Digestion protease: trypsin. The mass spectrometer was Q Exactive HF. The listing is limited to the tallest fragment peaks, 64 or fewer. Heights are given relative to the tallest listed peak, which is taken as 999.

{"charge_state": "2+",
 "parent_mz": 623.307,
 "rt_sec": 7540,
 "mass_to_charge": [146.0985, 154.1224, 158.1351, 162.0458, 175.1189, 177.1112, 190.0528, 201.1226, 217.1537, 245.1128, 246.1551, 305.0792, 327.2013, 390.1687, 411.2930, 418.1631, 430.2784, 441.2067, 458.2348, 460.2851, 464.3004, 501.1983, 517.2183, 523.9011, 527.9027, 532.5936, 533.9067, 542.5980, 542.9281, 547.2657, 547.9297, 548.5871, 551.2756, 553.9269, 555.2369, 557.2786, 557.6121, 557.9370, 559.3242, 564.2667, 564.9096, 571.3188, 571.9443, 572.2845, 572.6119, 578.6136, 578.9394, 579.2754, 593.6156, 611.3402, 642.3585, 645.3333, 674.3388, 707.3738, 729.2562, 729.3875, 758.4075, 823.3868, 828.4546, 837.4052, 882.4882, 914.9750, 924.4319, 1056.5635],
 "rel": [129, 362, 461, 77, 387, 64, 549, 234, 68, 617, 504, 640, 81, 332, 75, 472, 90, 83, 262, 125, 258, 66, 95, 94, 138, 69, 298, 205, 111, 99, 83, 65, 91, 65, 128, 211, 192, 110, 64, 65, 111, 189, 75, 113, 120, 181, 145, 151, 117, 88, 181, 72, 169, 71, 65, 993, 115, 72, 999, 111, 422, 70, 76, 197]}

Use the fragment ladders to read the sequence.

Neutral precursor mass: 1244.599 Da, from m/z 623.307 at charge 2+.

We read the y series from the C-terminus, starting from water plus a proton (19.018):
y1 175.1189: +156.1011 = R
y2 246.1551: +71.0362 = A
y4 458.2348: +212.0797 = a gap (could be D + P, in either order)
y5 571.3188: +113.0840 = L/I
y6 642.3585: +71.0397 = A
y7 729.3875: +87.0290 = S
y8 828.4546: +99.0671 = V
y10 1056.5635: +228.1089 = a gap (could be D + L/I, or E + V, or M + P, in either order)
The last y ion falls 189.04 short of MH+, which corresponds to M(+15.99) with the terminal +42.01

b ladder (N-terminus first), start = proton (1.007):
b1 190.0528: +189.0455 = M(+15.99) with the terminal +42.01
b2 305.0792: +115.0264 = D
b3 418.1631: +113.0839 = L/I

What the steps support is (ac)-M(ox)DLVSAL{212.0797}AR; they leave the rest open. Each L may be isoleucine.

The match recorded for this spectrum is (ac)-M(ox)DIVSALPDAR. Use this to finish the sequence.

212.0797: PD, 212.080 by calculation
Whole peptide: calculated 1244.607 Da, measured 1244.599.

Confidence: secure, 99%
Identified fragments: y8 at 828.4546 | y7 at 729.3875 | b2 at 305.0792 | b1 at 190.0528 | y2 at 246.1551 | b3 at 418.1631 | y1 at 175.1189 | a3 at 390.1687 | y4 at 458.2348 | y10 at 1056.5635 | y5 at 571.3188 | y6 at 642.3585 | y4-NH3 at 441.2067